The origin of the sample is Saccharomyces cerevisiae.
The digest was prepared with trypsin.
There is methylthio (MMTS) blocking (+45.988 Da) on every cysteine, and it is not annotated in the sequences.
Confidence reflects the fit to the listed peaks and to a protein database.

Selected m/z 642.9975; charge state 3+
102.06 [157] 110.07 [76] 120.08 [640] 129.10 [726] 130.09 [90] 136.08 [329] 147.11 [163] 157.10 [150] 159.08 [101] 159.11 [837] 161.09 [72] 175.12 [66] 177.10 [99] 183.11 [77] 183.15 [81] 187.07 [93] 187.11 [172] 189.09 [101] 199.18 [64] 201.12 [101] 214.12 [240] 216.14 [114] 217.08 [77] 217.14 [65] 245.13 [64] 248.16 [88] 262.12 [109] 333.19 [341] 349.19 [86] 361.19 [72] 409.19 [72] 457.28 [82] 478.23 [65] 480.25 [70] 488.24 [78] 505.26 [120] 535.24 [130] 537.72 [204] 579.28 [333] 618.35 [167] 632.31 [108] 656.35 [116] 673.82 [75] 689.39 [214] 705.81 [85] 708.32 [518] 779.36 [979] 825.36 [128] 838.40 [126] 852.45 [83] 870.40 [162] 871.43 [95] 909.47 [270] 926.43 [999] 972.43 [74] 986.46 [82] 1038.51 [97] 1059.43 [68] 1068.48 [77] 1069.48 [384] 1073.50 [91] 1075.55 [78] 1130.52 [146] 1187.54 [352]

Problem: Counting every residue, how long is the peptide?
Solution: Length: 18 residues.

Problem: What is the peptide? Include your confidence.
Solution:
1. TSGKPIFSAEGYAIQETK, probability 0.99

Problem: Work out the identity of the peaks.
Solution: {"y1": 147.11, "y2": 248.16, "y4": 505.26, "y5": 618.35, "y6": 689.39, "y7": 852.45, "y8": 909.47, "y9": 1038.51, "b2": 189.09, "b11": 1075.55, "y1-18": 129.10, "y1-17": 130.09, "y4-17": 488.24, "a2": 161.09, "imm(E)": 102.06, "imm(F)": 120.08, "imm(Y)": 136.08}